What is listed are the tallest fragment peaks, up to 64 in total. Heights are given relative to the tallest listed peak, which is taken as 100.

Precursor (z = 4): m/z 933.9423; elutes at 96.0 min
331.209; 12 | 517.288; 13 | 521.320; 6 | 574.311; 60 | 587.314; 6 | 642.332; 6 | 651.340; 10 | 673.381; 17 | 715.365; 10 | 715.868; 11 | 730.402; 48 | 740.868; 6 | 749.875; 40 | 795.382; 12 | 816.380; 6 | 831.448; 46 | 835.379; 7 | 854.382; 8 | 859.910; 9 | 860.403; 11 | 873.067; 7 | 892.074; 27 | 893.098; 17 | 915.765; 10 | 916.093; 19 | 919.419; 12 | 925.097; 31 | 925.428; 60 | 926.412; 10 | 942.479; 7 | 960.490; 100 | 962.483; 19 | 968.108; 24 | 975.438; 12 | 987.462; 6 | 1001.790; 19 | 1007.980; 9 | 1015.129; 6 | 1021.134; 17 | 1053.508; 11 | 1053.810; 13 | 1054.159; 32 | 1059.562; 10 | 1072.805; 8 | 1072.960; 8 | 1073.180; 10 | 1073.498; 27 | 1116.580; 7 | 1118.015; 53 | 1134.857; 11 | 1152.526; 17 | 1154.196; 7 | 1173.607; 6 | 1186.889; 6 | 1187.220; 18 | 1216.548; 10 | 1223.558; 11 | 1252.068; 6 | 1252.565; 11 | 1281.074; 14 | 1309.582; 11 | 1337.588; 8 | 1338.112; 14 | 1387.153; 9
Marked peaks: 331.209 (y(3)), 517.288 (y(4)), 521.320 (b(5)), 574.311 (y(5)), 587.314 (y(12) 2+), 642.332 (b(12)-H2O 2+), 651.340 (b(12) 2+), 673.381 (y(6)), 715.365 (b(13) 2+), 715.868 (b(13) 2+ isotope), 730.402 (y(7)), 740.868 (y(17)-H2O 2+), 749.875 (y(17) 2+), 795.382 (b(14) 2+), 831.448 (y(8)), 854.382 (y(25) 3+), 859.910 (b(15) 2+), 873.067 (b(25) 3+), 892.074 (b(26) 3+), 925.097 (b(27) 3+), 925.428 (b(27) 3+ isotope), 942.479 (y(9)-H2O), 960.490 (y(9)), 968.108 (b(28) 3+), 975.438 (b(17) 2+), 1001.790 (b(29) 3+), 1007.980 (y(21) 2+), 1053.810 (b(31) 3+), 1059.562 (y(10)), 1116.580 (y(11)), 1118.015 (b(19) 2+), 1134.857 (b(33) 3+), 1152.526 (y(23) 2+), 1173.607 (y(12)), 1186.889 (b(35) 3+), 1187.220 (b(35) 3+ isotope), 1216.548 (y(24) 2+), 1223.558 (b(22) 2+), 1252.068 (b(23) 2+), 1252.565 (b(23) 2+ isotope), 1281.074 (y(25) 2+), 1337.588 (b(26) 2+), 1387.153 (b(27) 2+)
Call: APPRVPPPSWSEQC[Carbamidomethyl]EC[Carbamidomethyl]AREPGGGGGGVETGVGWGVR [99%]
Molecular formula: C159H242N50O51S2; Monoisotopic mass: 3731.7321 Da; Mass error: +2.1 ppm; Share of listed intensity explained: 75%; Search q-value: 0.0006; Species: Mus musculus; Neutral mass: 3731.740 Da; Order not shown by the fragments: A1-V5, P6-S11, C16-A17, R18-E19, P20-G22, G34-V35

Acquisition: The specimen is from Mus musculus. Conditions of this sample: run type: fraction series; strain: C57BL/6; material: cerebellum; extract: synaptosome fraction; treatment: DSSO cross-linking; fraction: SCX fraction 18. Digestion was done with trypsin. The instrument in this experiment was LTQ Orbitrap Elite; ions were fragmented by CID.